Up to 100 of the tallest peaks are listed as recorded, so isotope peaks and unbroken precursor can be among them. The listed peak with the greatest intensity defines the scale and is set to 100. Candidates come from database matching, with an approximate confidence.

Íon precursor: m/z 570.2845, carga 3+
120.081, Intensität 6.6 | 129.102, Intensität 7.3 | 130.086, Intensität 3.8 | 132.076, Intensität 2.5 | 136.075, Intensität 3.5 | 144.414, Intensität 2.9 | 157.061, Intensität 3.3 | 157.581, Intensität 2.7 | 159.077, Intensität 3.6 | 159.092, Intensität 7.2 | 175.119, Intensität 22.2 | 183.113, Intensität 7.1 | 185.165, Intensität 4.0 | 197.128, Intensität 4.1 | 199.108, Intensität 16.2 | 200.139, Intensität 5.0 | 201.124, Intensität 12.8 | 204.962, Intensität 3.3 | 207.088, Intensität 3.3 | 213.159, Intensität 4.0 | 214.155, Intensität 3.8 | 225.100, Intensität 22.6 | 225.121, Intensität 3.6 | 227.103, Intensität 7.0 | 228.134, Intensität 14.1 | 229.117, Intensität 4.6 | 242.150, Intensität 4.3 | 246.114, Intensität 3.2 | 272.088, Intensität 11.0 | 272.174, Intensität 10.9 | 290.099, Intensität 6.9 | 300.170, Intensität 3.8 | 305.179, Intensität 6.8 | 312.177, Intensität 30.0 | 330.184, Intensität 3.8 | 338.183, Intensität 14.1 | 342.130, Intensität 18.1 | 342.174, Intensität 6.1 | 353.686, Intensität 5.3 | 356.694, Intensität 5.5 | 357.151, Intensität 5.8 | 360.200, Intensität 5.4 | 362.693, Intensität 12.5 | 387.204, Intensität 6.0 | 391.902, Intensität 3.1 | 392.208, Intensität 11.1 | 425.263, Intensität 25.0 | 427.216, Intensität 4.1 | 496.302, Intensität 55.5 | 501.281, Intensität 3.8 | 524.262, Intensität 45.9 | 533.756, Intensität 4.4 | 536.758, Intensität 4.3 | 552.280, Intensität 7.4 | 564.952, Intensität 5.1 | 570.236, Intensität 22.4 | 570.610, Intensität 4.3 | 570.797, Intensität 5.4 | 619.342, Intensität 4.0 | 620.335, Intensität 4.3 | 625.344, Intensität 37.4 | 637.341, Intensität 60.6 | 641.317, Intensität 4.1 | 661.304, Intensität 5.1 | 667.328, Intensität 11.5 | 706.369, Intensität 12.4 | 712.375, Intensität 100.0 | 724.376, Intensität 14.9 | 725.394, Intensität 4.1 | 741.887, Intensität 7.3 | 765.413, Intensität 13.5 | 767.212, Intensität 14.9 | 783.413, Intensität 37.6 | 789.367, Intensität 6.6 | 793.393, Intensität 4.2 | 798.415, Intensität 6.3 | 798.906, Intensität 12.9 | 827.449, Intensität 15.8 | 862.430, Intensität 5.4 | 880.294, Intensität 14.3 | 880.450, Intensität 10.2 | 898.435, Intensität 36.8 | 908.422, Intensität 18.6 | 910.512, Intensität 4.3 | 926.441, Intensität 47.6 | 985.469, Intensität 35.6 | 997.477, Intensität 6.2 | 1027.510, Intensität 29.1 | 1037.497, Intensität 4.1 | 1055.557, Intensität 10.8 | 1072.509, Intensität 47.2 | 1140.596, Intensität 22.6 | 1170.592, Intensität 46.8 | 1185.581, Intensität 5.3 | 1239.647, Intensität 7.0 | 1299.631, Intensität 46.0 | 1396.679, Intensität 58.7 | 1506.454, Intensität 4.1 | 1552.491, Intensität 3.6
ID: HSIWLSSDASEAIHR
Confidence in the match: 99%
Mods: none; Chemical formula: C74H113N23O24; Calculated mass: 1707.8329 Da; Error: -0.7 ppm; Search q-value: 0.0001; Protein: Xaa-Pro aminopeptidase ApepP isoform X1 (LOC113508972, A0A7E5X445); Position in protein: 328-342; Protein's organism: Trichoplusia ni; Observed mass: 1707.832 Da; Order taken from the database: H1-S2
Peak annotations:
| m/z | ion |
|---|---|
| 175.119 | y1 |
| 312.177 | y2 |
| 425.263 | y3 |
| 496.302 | y4 |
| 625.344 | y5 |
| 712.375 | y6 |
| 356.694 | y6++ |
| 783.413 | y7 |
| 392.208 | y7++ |
| 898.435 | y8 |
| 985.469 | y9 |
| 1072.509 | y10 |
| 536.758 | y10++ |
| 1185.581 | y11 |
| 225.100 | b2 |
| 338.183 | b3 |
| 524.262 | b4 |
| 637.341 | b5 |
| 724.376 | b6 |
| 362.693 | b6++ |
| 926.441 | b8 |
| 997.477 | b9 |
| 765.413 | y7-H2O |
| 207.088 | b2-H2O |
| 619.342 | b5-H2O |
| 706.369 | b6-H2O |
| 353.686 | b6-H2O++ |
| 793.393 | b7-H2O |
| 908.422 | b8-H2O |
| 533.756 | b10-H2O++ |
| 159.077 | int AS |
| 183.113 | int SI-H2O |
| 201.124 | int SI |
| 272.088 | int SSD-H2O |
| 290.099 | int SSD |
| 300.170 | int IW |
| 387.204 | int SIW |
| 159.092 | W immonium |

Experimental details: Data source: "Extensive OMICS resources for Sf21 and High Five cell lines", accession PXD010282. The study's record names Spodoptera frugiperda and Trichoplusia ni. Recorded for this sample: strain: High Five; material: cells; extract: tryptic peptides, high pH reversed-phase prefractionated; method: MaxQuant Andromeda peak list, HCD FTMS. The proteins were cleaved with trypsin. The peak lists were processed by MaxQuant, which moves fragments of known charge to their 1+ m/z.